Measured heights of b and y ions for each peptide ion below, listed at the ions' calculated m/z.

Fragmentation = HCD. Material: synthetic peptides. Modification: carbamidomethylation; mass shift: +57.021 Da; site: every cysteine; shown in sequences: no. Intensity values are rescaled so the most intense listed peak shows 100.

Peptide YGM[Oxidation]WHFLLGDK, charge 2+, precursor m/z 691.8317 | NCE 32
147.113 / 74 [y1]; 221.092 / 36 [b2]; 262.140 / 32 [y2]; 319.161 / 99 [y3]; 368.127 / 56 [b3]; 415.232 / 20 [y7^2];
432.245 / 55 [y4]; 508.272 / 30 [y8^2]; 545.329 / 37 [y5]; 581.789 / 38 [y9^2]; 610.300 / 59 [y10^2]; 692.398 / 69 [y6];
829.457 / 100 [y7]; 838.334 / 17 [b6]; 951.418 / 27 [b7]; 1015.536 / 60 [y8]; 1064.502 / 17 [b8]; 1121.524 / 7 [b9];
1162.571 / 9 [y9]; 1219.593 / 5 [y10]; 1236.551 / 16 [b10]

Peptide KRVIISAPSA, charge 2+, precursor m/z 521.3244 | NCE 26
177.087 / 3 [y2]; 274.140 / 86 [y3]; 345.177 / 6 [y4]; 384.758 / 7 [b7^2]; 432.209 / 2 [y5]; 433.285 / 13 [b8^2];
476.801 / 18 [b9^2]; 497.356 / 3 [b4]; 545.293 / 1 [y6]; 610.440 / 12 [b5]; 697.472 / 8 [b6]; 768.509 / 100 [b7];
913.547 / 1 [y9]

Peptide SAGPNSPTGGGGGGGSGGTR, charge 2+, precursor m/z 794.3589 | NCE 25
159.076 / 1 [b2]; 175.119 / 2 [y1]; 216.098 / 1 [b3]; 276.167 / 1 [y2]; 313.151 / 2 [b4]; 333.188 / 1 [y3];
390.210 / 3 [y4]; 427.194 / 7 [b5]; 477.242 / 1 [y5]; 514.226 / 15 [b6]; 534.263 / 2 [y6]; 537.750 / 6 [y14^2];
581.266 / 4 [y15^2]; 591.284 / 2 [y7]; 611.278 / 1 [b7]; 648.306 / 4 [y8]; 686.814 / 39 [y17^2]; 705.327 / 5 [y9];
712.326 / 3 [b8]; 715.324 / 100 [y18^2]; 750.843 / 4 [y19^2]; 762.349 / 7 [y10]; 769.348 / 3 [b9]; 819.370 / 7 [y11];
826.369 / 2 [b10]; 876.392 / 13 [y12]; 883.390 / 2 [b11]; 977.440 / 4 [y13]; 1074.492 / 54 [y14]; 1161.524 / 12 [y15];
1275.567 / 2 [y16]; 1413.599 / 1 [b19]